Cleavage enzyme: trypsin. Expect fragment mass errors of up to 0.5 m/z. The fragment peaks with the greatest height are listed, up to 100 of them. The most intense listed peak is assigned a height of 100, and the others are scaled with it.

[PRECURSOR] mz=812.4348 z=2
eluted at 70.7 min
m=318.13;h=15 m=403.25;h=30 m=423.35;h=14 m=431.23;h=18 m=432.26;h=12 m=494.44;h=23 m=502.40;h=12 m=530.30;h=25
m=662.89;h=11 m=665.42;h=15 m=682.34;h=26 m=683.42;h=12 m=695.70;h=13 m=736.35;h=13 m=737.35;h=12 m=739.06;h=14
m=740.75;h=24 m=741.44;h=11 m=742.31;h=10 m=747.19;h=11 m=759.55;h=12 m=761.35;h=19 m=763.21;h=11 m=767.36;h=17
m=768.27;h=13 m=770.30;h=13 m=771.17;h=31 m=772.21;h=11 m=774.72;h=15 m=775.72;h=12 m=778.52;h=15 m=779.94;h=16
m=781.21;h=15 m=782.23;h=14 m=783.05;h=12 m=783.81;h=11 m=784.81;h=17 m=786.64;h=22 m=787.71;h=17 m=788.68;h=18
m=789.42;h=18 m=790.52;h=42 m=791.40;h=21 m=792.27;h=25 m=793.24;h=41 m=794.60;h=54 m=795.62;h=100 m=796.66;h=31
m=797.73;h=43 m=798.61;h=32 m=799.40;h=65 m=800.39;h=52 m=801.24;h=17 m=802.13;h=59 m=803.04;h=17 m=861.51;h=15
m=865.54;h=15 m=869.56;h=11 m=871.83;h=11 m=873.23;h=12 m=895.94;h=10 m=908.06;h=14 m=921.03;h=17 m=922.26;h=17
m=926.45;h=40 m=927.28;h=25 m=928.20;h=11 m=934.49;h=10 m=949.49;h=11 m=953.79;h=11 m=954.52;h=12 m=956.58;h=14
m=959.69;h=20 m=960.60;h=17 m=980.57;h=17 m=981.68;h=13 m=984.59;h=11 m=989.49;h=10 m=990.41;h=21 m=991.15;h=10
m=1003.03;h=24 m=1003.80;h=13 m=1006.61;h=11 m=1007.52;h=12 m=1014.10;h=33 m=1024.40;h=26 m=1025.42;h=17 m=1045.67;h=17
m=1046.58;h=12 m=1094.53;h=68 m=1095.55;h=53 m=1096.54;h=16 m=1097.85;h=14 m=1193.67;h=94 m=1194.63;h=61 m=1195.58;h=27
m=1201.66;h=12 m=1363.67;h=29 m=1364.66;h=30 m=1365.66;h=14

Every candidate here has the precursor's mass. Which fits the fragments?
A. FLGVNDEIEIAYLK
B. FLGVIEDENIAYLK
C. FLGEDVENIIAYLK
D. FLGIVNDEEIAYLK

D, which is FLGIVNDEEIAYLK. Match counts for b and y ions: 10 for A, 11 for B, 9 for C and 16 for D.

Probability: 0.99
Fragment annotation:
318.13 → b3
403.25 → a4
423.35 → y3
431.23 → b4
494.44 → y4
502.40 → a5
530.30 → b5
736.35 → y6
739.06 → y13^2
741.44 → b7-H2O
759.55 → b7
865.54 → y7
980.57 → y8
981.68 → y8+i
1094.53 → y9
1095.55 → y9+i
1193.67 → y10
1194.63 → y10+i
1201.66 → b11
1363.67 → y12
1364.66 → b12
1365.66 → b12+i